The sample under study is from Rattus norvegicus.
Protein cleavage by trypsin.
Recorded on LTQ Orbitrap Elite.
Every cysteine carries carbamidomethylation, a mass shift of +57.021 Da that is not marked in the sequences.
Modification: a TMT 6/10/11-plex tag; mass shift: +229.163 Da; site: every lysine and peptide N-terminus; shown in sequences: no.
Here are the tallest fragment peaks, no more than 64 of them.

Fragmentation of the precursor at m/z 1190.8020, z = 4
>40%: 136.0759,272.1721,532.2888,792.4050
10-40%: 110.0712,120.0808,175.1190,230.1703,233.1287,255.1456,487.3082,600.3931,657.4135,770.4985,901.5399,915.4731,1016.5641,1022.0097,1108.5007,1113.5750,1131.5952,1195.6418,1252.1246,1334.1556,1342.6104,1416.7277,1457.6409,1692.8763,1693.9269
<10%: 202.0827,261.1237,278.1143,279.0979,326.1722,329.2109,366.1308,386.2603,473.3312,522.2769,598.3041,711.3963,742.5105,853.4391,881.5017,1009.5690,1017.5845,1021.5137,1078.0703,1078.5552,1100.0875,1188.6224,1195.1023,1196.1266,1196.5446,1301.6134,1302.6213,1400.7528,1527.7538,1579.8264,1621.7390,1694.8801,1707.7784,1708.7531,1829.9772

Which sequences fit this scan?
* GVTIGIMDDGIDYLHPDLAYNYNSDASYDFSSNDPYPYPR (prob. 0.99)

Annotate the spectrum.
imm(H) 110.0712, imm(F) 120.0808, imm(Y) 136.0759, y1 175.1190, int. NS 202.0827, intact tag 230.1703, int. PY-28 233.1287, y2-17 255.1456, int. PY 261.1237, y2 272.1721, int. YN 278.1143, int. DY 279.0979, int. PDL 326.1722, int. SYD 366.1308, b2 386.2603, b3 487.3082, y4 532.2888, b4 600.3931, b5 657.4135, b6 770.4985, y6 792.4050, b7 901.5399, b15^2 915.4731, b8 1016.5641, b17^2 1021.5137, b17^2 iso1 1022.0097, y9 1108.5007, b19^2 1113.5750, b9 1131.5952, b10 1188.6224, b20^2 1195.1023, b21^2 1252.1246, y11 1342.6104, b12 1416.7277, y12 1457.6409, b14 1692.8763

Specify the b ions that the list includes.
b2, b3, b4, b5, b6, b7, b8, b9, b10, b12, b14, b15, b17, b19, b20 and b21.

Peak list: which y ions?
y1, y2, y4, y6, y9, y11 and y12.

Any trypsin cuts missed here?
Zero.

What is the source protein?
Neuroendocrine convertase 2 (Pcsk2, P28841), residues 159 to 198.